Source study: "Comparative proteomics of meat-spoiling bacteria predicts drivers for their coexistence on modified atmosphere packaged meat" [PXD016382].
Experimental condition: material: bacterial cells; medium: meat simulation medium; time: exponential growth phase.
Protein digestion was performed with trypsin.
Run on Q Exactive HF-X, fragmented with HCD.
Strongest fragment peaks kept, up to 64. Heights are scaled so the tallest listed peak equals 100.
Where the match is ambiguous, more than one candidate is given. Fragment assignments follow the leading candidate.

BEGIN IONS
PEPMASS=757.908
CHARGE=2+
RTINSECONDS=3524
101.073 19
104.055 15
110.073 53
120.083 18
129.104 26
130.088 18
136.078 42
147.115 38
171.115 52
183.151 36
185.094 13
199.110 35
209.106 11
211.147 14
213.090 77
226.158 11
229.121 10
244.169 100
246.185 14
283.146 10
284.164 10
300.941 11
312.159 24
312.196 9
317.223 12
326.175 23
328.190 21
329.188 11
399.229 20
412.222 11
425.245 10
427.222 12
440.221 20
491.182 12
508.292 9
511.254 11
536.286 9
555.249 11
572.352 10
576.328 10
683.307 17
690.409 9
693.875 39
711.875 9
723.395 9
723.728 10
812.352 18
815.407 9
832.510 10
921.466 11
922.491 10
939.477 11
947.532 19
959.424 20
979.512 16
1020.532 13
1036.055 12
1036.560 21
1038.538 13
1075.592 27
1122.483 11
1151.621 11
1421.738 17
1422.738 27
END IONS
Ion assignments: a2 at 101.073, imm F at 120.083, y1-H2O at 129.104, y1-NH3 at 130.088, y1 at 147.115, y2-H2O at 226.158, y2 at 244.169, int. PDV at 312.159, int. LNT at 329.188, a5 at 412.222, b5 at 440.221, int. PDVQD at 555.249, y5 at 572.352, b7 at 683.307, y12^2 at 693.875, y7 at 832.510, y8 at 947.532, y9 at 1075.592
Leading candidate: GAPDVQDFLNTIPK (confidence 0.99)
Matched intensity: 34%
Bond coverage: 7 of 13
Likely interfering peptide: TPLDVIAHPDYDIQLMQAVK (3+, m/z 756.41): b2 at 199.110, y2 at 246.185, b3 at 312.196, y3 at 317.223, b4 at 427.222, y5 at 576.328